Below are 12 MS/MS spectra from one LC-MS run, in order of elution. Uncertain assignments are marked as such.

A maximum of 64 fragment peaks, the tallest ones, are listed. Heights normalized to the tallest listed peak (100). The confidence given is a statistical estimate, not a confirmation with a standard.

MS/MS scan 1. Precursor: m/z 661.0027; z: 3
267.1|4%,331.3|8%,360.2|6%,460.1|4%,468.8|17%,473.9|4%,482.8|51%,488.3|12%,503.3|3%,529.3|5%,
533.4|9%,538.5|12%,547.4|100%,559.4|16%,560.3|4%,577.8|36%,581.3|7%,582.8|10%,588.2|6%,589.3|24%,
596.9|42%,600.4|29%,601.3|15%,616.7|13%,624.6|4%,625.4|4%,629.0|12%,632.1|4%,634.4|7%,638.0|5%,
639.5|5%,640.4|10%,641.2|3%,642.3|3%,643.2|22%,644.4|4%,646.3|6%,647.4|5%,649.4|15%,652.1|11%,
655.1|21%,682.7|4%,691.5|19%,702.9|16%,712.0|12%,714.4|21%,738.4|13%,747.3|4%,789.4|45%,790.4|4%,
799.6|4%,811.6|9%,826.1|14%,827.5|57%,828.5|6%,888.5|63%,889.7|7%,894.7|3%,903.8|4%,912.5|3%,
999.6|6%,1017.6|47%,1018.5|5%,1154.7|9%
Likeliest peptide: (tmt)-TPGN(deam)NLHEVETAQGQR (0.95)
Monoisotopic mass: 1979.9864 Da
Explained intensity: 76%
Protein's organism: Homo sapiens
Observed mass: 1979.986 Da
Annotation:
331.3,b1
360.2,y3
482.8,b7^2+
488.3,y4
538.5,b8-H2O^2+
547.4,b8^2+
559.4,y5
560.3,y5 isotope
577.8,y10^2+
596.9,b9^2+
600.4,b4
601.3,b4 isotope
625.4,y11-H2O^2+
634.4,y11^2+
655.1,p-H2O^3+
691.5,y12^2+
702.9,b11-H2O^2+
712.0,b11^2+
714.4,b5
738.4,b12-H2O^2+
747.3,b12^2+
789.4,y7
790.4,y7 isotope
811.6,b13^2+
826.1,y15^2+
827.5,b6
828.5,b6 isotope
888.5,y8
889.7,y8 isotope
999.6,y9-H2O
1017.6,y9
1018.5,y9 isotope
1154.7,y10

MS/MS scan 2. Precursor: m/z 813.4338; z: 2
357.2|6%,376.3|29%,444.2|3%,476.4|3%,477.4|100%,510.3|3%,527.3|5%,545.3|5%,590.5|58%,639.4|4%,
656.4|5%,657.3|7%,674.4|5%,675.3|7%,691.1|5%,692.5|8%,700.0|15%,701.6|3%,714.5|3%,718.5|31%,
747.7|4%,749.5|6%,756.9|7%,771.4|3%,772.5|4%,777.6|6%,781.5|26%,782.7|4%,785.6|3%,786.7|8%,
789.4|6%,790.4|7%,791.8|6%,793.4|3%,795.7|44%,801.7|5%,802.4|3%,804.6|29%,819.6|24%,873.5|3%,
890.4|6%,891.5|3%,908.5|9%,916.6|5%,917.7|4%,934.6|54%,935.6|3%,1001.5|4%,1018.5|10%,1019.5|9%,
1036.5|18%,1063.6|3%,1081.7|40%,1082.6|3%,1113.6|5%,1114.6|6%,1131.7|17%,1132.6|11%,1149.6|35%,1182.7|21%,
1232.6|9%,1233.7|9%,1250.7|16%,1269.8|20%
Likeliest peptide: LNESTFDTQITK(tmt) (0.99)
Monoisotopic mass: 1624.8511 Da
Explained intensity: 76%
Protein's organism: Homo sapiens
Observed mass: 1624.853 Da
Annotation:
357.2,b3
376.3,y1
444.2,b4
477.4,y2
527.3,b5-H2O
545.3,b5
590.5,y3
674.4,b6-H2O
675.3,b6-NH3
692.5,b6
700.0,y10^2+
701.6,y4-NH3
718.5,y4
756.9,y11^2+
789.4,b7-H2O
790.4,b7-NH3
801.7,y5-H2O
804.6,p-H2O^2+
819.6,y5
890.4,b8-H2O
908.5,b8
916.6,y6-H2O
917.7,y6-H2O isotope
934.6,y6
935.6,y6 isotope
1018.5,b9-H2O
1036.5,b9
1063.6,y7-H2O
1081.7,y7
1082.6,y7 isotope
1131.7,b10-H2O
1149.6,b10
1182.7,y8
1232.6,b11-H2O
1250.7,b11
1269.8,y9

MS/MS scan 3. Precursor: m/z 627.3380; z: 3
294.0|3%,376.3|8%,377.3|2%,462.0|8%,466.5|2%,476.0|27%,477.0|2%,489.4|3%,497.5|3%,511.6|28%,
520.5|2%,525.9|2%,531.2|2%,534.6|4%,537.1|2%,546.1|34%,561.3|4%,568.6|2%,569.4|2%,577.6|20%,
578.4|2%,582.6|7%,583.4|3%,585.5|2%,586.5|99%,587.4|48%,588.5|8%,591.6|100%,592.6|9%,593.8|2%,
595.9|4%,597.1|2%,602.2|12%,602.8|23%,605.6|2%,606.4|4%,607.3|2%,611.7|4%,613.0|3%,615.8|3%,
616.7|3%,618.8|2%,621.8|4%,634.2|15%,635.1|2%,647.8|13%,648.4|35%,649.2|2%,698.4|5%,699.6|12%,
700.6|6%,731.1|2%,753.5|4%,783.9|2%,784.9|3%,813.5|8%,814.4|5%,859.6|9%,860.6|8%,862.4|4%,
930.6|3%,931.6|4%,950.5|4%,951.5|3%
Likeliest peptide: (tmt)-D(-h2o)LEEDHAC(cam)IPIK(tmt) (0.50); else (tmt)-DLE(-h2o)EDHAC(cam)IPIK(tmt) (0.20); else (tmt)-DLEED(-h2o)HAC(cam)IPIK(tmt) (0.15); else (tmt)-DLEE(-h2o)DHAC(cam)IPIK(tmt) (0.05)
Protein's organism: Homo sapiens
Observed mass: 1878.992 Da
Annotation for the leading candidate:
376.3,y1
377.3,y1 isotope
476.0,b6^2+
489.4,y2
511.6,b7^2+
534.6,y7^2+
569.4,b3
586.5,y3
587.4,y3 isotope
591.6,b8^2+ or y8^2+
647.8,b9^2+
698.4,b4
699.6,y4
700.6,y4 isotope
813.5,b5
814.4,b5 isotope
859.6,y5
930.6,y6
950.5,b6

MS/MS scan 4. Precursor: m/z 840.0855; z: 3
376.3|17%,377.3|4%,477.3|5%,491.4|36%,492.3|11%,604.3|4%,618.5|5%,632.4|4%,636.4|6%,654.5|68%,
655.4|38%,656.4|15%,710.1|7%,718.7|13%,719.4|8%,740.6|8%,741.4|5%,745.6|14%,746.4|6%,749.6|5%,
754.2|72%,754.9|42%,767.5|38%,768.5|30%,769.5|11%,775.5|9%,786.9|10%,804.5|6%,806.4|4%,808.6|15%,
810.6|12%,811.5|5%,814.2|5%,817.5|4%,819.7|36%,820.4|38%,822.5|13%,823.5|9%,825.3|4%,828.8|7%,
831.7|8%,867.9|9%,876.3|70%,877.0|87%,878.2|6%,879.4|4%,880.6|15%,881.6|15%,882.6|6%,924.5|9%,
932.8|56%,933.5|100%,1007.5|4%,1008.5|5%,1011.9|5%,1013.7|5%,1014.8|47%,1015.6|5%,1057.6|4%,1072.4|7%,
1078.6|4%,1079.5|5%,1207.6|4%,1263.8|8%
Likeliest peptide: (tmt)-GQYDGQ(deam)EAQNDAMILYDK(tmt) (0.35); else (tmt)-GQ(deam)YDGQEAQNDAMILYDK(tmt) (0.35); else (tmt)-GQYDGQEAQNDAMILYDK(tmt) as its M+1 isotope (0.10); else (tmt)-GQYDGQEAQ(deam)NDAMILYDK(tmt) (0.10)
Protein's organism: Homo sapiens
Observed mass: 2517.235 Da
Annotation for the leading candidate:
376.3,y1
377.3,y1 isotope
491.4,y2
492.3,y2 isotope
604.3,b9^2+
636.4,y3-H2O
654.5,y3
655.4,y3 isotope
718.7,b11^2+
745.6,b12-H2O^2+
754.2,b12^2+
767.5,y4
819.7,b13^2+
876.3,b14^2+ or y13-H2O^2+
879.4,b6
880.6,y5
932.8,b15^2+
1008.5,b7
1014.8,b16^2+
1079.5,b8
1207.6,b9

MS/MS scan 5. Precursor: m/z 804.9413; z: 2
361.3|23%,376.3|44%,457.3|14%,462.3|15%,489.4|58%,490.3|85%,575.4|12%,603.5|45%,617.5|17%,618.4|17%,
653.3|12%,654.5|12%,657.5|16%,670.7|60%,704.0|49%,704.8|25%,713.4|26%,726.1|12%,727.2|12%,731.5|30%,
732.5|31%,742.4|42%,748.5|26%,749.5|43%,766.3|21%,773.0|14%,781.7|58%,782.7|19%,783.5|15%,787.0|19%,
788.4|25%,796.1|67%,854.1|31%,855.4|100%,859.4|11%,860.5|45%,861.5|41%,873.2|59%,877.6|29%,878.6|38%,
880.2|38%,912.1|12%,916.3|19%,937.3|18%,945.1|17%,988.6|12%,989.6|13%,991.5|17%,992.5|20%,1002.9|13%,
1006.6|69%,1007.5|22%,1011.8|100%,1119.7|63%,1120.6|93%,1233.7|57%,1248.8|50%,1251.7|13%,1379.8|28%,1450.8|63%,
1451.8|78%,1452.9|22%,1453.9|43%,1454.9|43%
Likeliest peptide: (tmt)-MELQ(deam)EMQLK(tmt) (0.35); else (tmt)-MELQEMQ(deam)LK(tmt) (0.30); else (tmt)-MEIQEMQ(deam)LK(tmt) (0.30)
Observed mass: 1607.868 Da
Annotation for the leading candidate:
361.3,b1
376.3,y1
462.3,a2
489.4,y2
490.3,b2
575.4,a3
603.5,b3
617.5,y3
731.5,y4-NH3
732.5,b4
748.5,y4
796.1,p-H2O^2+
877.6,y5
988.6,y6-H2O
989.6,y6-NH3
992.5,b6
1006.6,y6
1007.5,y6 isotope
1119.7,y7
1120.6,b7
1233.7,b8
1248.8,y8

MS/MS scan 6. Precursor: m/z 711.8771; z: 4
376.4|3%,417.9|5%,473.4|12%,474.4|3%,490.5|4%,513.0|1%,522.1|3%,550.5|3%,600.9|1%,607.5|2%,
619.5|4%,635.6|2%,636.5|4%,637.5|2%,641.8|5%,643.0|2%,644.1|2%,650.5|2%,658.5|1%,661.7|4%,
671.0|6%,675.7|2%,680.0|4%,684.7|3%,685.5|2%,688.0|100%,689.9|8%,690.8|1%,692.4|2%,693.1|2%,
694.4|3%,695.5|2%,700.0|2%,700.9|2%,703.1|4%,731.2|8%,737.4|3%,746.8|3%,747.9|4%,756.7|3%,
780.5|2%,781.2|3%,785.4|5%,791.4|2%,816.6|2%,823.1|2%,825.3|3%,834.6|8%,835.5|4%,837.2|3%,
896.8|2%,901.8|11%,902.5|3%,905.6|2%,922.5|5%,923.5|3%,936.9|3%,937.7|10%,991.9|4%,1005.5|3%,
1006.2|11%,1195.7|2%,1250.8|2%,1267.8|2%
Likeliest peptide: (tmt)-YVDSIDIC(cam)HQVLEAHPTYPK(tmt) as its M+1 isotope (0.99)
Monoisotopic mass: 2842.4729 Da
Explained intensity: 27%
Protein's organism: Homo sapiens
Observed mass: 2843.479 Da (M+1 peak)
Annotation:
376.4,y1
417.9,y5^2+
473.4,y2
607.5,b3
636.5,y3
637.5,y3 isotope
694.4,b4
731.2,b10^2+
756.7,y11^2+
780.5,b11^2+
834.6,y5
835.5,y5 isotope
837.2,b12^2+
901.8,b13^2+
922.5,b6
923.5,b6 isotope
1005.5,b15^2+
1195.7,b8
1267.8,y9-NH3

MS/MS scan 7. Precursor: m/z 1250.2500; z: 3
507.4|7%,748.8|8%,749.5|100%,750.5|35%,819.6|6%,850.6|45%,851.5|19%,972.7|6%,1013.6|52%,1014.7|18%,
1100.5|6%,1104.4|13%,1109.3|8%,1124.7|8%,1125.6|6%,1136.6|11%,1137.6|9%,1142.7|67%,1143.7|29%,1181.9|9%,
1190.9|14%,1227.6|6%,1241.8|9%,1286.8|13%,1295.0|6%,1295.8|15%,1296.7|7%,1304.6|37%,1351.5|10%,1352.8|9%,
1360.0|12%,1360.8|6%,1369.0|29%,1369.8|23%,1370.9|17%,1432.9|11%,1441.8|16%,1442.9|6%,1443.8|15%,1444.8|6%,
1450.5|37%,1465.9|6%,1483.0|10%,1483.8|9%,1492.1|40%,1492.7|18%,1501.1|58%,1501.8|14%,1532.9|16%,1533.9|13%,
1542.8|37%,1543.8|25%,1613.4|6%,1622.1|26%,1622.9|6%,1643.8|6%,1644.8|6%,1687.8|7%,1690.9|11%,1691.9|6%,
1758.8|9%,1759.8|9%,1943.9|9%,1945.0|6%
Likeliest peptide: AHIANPSGASTEC(cam)FVTDNADGTYQVEYTPFEK(tmt) (0.99)
Monoisotopic mass: 3747.7202 Da
Explained intensity: 80%
Protein's organism: Homo sapiens
Observed mass: 3747.728 Da
Annotation:
507.4,b5
749.5,y4
750.5,y4 isotope
819.6,b9
850.6,y5
851.5,y5 isotope
972.7,b19^2+
1013.6,y6
1014.7,y6 isotope
1104.4,y17^2+
1109.3,b22^2+
1124.7,y7-H2O
1125.6,y7-H2O isotope
1136.6,b12
1137.6,b12 isotope
1142.7,y7
1143.7,y7 isotope
1181.9,b23-H2O^2+
1190.9,b23^2+
1241.8,y8
1296.7,b13
1304.6,b25^2+
1352.8,y9-NH3
1369.0,b26^2+
1369.8,y9
1370.9,y9 isotope
1443.8,b14
1444.8,b14 isotope
1450.5,b27^2+
1465.9,y23^2+
1501.1,b28^2+ or y24^2+
1532.9,y10
1533.9,y10 isotope
1542.8,b15
1543.8,b15 isotope
1622.1,y27^2+
1643.8,b16
1644.8,b16 isotope
1690.9,y12
1691.9,y12 isotope
1758.8,b17
1759.8,b17 isotope
1943.9,b19
1945.0,b19 isotope

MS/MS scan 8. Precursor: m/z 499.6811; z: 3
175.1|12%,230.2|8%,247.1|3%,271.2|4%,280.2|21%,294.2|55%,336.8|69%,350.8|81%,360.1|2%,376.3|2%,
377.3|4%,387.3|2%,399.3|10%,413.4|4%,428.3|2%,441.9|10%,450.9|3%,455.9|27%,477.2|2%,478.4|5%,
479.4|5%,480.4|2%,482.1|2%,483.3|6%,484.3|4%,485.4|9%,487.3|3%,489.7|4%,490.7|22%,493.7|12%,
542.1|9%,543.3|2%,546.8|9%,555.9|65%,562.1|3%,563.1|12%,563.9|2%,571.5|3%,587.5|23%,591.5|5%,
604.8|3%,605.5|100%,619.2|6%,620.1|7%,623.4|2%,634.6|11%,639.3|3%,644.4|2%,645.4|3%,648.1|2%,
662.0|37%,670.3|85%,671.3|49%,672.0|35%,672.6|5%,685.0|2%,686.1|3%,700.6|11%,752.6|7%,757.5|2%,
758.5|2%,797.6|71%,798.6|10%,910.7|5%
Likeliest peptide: (tmt)-K(tmt)IPISLVLR (0.95)
Monoisotopic mass: 1496.0220 Da
Explained intensity: 52%
Protein's organism: Homo sapiens
Observed mass: 1496.021 Da
Annotation:
175.1,y1
271.2,y2-NH3
294.2,y5^2+ or b1^2+
350.8,y6^2+ or b2^2+
387.3,y3
399.3,y7^2+ or b3^2+
455.9,y8^2+ or b4^2+
493.7,p-H2O^3+
555.9,b6^2+
587.5,y5 or b1
605.5,b7^2+
662.0,b8^2+
672.6,a2
700.6,b2 or y6
797.6,y7 or b3

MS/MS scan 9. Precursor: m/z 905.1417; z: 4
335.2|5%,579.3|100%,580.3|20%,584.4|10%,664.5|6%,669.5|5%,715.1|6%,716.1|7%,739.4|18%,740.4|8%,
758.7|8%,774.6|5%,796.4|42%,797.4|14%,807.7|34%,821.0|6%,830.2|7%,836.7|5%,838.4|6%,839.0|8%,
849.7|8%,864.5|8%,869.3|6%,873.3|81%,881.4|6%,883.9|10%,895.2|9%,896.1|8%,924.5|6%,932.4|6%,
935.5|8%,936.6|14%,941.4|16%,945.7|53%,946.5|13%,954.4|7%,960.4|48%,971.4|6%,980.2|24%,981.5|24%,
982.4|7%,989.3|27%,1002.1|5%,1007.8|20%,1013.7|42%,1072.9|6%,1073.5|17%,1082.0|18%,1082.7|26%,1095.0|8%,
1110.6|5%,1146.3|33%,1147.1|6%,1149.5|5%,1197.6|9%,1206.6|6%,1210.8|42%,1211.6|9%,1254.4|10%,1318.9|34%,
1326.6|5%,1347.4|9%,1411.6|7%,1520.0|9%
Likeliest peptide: (tmt)-IEPC(cam)GHLMC(cam)TSC(cam)LTSWQESEGQGC(cam)PFC(cam)R as its M+1 isotope (0.99)
Monoisotopic mass: 3615.5335 Da
Explained intensity: 55%
Protein's organism: Homo sapiens
Observed mass: 3616.538 Da (M+1 peak)
Annotation:
335.2,y2
579.3,y4
580.3,y4 isotope
584.4,b8^2+
715.1,b10^2+
739.4,y5
740.4,y5 isotope
758.7,b11^2+
796.4,y6
797.4,y6 isotope
821.0,y13^2+
838.4,b12^2+
864.5,y14^2+
895.2,b13^2+
924.5,y7
936.6,b14-H2O^2+
945.7,b14^2+
971.4,y16^2+
980.2,b15-H2O^2+
989.3,b15^2+
1082.0,b16^2+
1095.0,y18^2+
1110.6,y9
1146.3,b17^2+
1197.6,y10
1210.8,b18^2+
1254.4,b19^2+
1318.9,b20^2+
1326.6,y11
1347.4,b21^2+ or y22^2+
1520.0,b24^2+

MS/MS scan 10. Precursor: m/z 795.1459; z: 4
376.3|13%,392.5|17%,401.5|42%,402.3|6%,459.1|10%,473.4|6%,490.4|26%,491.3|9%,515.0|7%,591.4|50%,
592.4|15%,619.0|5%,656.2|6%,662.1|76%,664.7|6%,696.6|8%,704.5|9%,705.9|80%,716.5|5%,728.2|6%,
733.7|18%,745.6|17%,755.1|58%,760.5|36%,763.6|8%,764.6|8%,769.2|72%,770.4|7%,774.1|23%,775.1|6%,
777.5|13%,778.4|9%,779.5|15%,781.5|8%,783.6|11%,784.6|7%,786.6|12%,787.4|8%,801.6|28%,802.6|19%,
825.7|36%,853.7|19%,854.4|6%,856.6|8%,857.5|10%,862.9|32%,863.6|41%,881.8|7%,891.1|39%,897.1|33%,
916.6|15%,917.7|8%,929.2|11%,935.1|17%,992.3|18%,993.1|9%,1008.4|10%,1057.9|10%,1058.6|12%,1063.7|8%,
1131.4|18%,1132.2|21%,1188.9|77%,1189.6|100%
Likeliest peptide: (tmt)-VYAVGGHDGNEHLGSMEMFDPLTNK(tmt) as its M+1 isotope (0.90); else (tmt)-VYAVGGHDGN(deam)EHLGSMEMFDPLTNK(tmt) (0.05)
Monoisotopic mass: 3175.5472 Da
Explained intensity: 34%
Protein's organism: Homo sapiens
Observed mass: 3176.554 Da (M+1 peak)
Annotation for the leading candidate:
376.3,y1
401.5,y5^2+
459.1,y6^2+
473.4,y2-NH3
490.4,y2
491.3,y2 isotope
515.0,b8^2+
591.4,y3
592.4,y3 isotope
704.5,y4
728.2,y10^2+
733.7,b12^2+
783.6,y5-H2O
801.6,y5
802.6,y5 isotope
856.6,y13^2+
862.9,b22^3+
916.6,y6
917.7,y6 isotope
992.3,b17^2+
1057.9,b18^2+
1063.7,y7
1131.4,b19^2+
1188.9,b20^2+

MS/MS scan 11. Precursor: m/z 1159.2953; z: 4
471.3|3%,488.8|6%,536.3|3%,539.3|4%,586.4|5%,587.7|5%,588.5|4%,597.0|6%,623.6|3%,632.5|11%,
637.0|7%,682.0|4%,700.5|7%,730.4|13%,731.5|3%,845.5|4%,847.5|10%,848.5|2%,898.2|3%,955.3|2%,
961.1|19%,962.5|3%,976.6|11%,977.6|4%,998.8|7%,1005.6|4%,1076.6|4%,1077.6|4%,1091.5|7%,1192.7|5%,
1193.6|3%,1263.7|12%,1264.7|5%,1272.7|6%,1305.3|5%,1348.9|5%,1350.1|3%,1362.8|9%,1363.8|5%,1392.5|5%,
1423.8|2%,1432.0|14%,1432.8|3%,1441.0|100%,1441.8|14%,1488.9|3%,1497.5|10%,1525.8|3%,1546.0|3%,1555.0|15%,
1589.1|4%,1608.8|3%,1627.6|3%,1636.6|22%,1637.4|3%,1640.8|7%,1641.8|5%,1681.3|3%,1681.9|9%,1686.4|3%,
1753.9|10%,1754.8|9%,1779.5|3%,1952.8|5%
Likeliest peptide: (tmt)-LQDNFETDAVYDLPSSSEDQLLEHAEGQPVAC(cam)N(deam)GHC(cam)K(tmt) as its M+1 isotope (0.90)
Monoisotopic mass: 4632.1426 Da
Explained intensity: 75%
Protein's organism: Homo sapiens
Observed mass: 4633.152 Da (M+1 peak)
Annotation:
471.3,b2
536.3,y2
586.4,b3
632.5,b9^2+
637.0,y9^2+
700.5,b4
730.4,y4
731.5,y4 isotope
845.5,y5
847.5,b5
848.5,b5 isotope
898.2,y14^2+
961.1,y24^3+
976.6,b6
977.6,b6 isotope
1005.6,y6
1076.6,y7
1077.6,b7
1192.7,b8
1193.6,b8 isotope
1263.7,b9
1264.7,b9 isotope
1272.7,y9
1305.3,y21^2+
1348.9,y22^2+
1362.8,b10
1363.8,b10 isotope
1392.5,y23^2+
1432.0,y24-H2O^2+
1441.0,y24^2+
1497.5,y25^2+
1525.8,b11
1555.0,y26^2+
1636.6,y27^2+
1681.3,b28^2+
1753.9,b13
1754.8,b13 isotope

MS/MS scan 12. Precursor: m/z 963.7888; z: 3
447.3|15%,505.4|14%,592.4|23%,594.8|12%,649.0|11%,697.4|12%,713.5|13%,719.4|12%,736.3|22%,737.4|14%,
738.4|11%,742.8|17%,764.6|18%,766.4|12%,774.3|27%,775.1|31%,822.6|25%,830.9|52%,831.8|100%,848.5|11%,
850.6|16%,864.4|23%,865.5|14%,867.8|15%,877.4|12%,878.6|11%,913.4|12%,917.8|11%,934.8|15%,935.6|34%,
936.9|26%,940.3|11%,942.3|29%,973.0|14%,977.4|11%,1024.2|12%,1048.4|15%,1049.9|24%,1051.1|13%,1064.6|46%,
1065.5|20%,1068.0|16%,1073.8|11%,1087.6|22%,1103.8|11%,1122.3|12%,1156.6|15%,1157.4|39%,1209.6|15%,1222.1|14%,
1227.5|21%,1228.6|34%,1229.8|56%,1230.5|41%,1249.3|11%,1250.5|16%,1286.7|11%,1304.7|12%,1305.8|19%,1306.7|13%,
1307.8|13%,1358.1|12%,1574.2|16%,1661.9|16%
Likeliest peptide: (tmt)-LMC(cam)ELGNSAVNQIYEAQC(cam)EGAGSR as its M+3 isotope (0.75); else (tmt)-LMC(cam)ELGN(deam)SAVNQIYEAQC(cam)EGAGSR as its M+2 isotope (0.10); else none of these (0.15)
Protein's organism: Homo sapiens
Observed mass: 2888.345 Da (M+3 peak)
Annotation for the leading candidate:
447.3,y5
719.4,y7-NH3
736.3,y7
774.3,b12^2+
830.9,b13^2+
848.5,a5
864.4,y8
865.5,y8 isotope
877.4,y16^2+
935.6,y9
977.4,y18^2+
1064.6,y10
1065.5,y10 isotope
1209.6,y11-H2O
1227.5,y11
1249.3,b20^2+
1286.7,b10-H2O
1304.7,b10

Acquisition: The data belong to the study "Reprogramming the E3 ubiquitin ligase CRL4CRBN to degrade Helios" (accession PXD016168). The sample comes from Homo sapiens. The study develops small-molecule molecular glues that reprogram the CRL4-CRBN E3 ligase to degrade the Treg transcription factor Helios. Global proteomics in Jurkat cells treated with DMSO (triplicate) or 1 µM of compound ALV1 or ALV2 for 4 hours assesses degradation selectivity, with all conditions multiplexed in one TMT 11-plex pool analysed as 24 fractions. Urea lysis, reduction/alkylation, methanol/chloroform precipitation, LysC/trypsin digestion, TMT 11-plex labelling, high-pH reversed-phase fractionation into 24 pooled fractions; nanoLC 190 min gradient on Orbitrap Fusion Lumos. Recorded for this sample: run type: fraction series; strain: Jurkat; material: cells; health: T-cell acute lymphoblastic leukemia cell line; time: 4 hours; tmt channels: vehicle (DMSO) x3, ALV1 1 µM, ALV2 1 µM; fraction: 12. Enzyme used for proteolysis: trypsin. Instrument: Orbitrap Fusion Lumos, CID. Fragment tolerance: 0.5 m/z.